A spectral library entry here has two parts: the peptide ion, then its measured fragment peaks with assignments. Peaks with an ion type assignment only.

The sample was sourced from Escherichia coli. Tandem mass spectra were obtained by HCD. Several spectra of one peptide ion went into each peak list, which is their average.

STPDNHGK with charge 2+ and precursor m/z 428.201
[
129.102:2001 = y1-H2O
147.113:1852 = y1
161.092:4632 = a2
189.087:3253 = b2
334.161:10000 = y6²⁺
455.235:1371 = y4
570.261:1671 = y5
667.315:8360 = y6
]
Confidence in the match: almost certain, 99%